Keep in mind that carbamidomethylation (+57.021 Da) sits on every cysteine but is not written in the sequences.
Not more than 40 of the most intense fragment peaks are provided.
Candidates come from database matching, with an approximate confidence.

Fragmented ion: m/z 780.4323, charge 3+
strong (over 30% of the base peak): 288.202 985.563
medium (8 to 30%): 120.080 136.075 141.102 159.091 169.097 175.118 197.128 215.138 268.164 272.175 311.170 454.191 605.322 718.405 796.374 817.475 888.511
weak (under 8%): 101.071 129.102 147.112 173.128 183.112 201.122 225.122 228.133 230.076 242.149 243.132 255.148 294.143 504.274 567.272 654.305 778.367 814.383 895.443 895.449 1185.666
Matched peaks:
175.118 y1 +R
288.202 y2 +L
504.274 y4 +TD
605.322 y5 +T
718.405 y6 +I
817.475 y7 +V
888.511 y8 +A
985.563 y9 +P
1185.666 y11 +SL
243.132 b2 +EI
814.383 b8
225.122 b2-H2O
454.191 b5-H2O
567.272 b6-H2O
796.374 b8-H2O
895.449 b9-H2O
215.138 a2
141.102 PA-CO internal
169.097 PA internal
173.128 TV-CO internal
183.112 TV-H2O internal
201.122 TV internal
228.133 VQ internal
230.076 DGG internal
242.149 LQ internal
268.164 PAV internal
101.071 immonium Q
Proposed sequence: EIDGGLQTVQLSLPAVITTDLR, secure
Elemental formula: C102H175N27O35
Precursor mass error: +0.3 ppm
Share of listed intensity explained: 77%
Cleavages seen: 11 of 21
Neutral mass: 2338.275 Da
Order taken from the database: E1-I2, D3-T8, V9-L11, S12-L13, T19-D20

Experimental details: Proteins were subjected to digestion with trypsin. Data were collected on Q Exactive. Multiply charged fragments may be listed at their singly charged m/z, since the data were charge-deconvoluted.